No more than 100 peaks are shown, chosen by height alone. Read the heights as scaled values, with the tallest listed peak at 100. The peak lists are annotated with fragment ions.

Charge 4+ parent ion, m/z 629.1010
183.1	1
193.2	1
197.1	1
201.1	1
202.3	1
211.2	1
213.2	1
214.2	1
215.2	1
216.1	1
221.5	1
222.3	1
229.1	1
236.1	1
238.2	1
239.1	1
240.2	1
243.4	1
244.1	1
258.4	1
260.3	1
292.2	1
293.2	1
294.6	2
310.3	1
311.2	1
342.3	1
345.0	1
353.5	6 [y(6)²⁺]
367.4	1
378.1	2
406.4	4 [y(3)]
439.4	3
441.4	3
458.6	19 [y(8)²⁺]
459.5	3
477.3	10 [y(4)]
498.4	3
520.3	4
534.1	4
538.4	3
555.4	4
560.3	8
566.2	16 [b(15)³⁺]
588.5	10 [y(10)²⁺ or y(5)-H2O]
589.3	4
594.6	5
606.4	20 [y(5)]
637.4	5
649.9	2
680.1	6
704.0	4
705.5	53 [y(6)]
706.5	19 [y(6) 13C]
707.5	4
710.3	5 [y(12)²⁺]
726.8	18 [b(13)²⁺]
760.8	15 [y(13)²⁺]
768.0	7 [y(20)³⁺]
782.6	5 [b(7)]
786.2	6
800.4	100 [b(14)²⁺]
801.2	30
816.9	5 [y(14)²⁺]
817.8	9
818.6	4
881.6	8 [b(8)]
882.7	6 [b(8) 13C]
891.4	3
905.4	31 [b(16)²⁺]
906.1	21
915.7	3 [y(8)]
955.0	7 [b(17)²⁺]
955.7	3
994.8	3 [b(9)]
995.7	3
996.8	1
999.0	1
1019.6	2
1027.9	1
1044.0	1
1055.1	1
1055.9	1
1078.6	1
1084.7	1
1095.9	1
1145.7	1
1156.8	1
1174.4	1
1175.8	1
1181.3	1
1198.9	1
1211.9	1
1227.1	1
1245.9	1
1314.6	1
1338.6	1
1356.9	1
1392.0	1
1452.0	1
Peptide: VIFHDVAVLTDKLFPIVEAMQK [high, 99%]
Modified residues: none
Formula: C118H189N27O31S
Theoretical neutral mass: 2512.3764 Da
Matched intensity: 68%
Stretches of unproven order: V1-I2, F3-A7, D11-L13, M20-K22

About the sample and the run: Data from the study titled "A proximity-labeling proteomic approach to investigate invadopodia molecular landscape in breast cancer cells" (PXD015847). Sample: Homo sapiens. Recorded for this sample: strain: MDA-MB-231; material: cells; extract: avidin pulldown of biotinylated proteins. The digest was prepared with trypsin. The spectra were recorded on LTQ Orbitrap Velos. The fragment scans are low resolution (about ±0.5 m/z).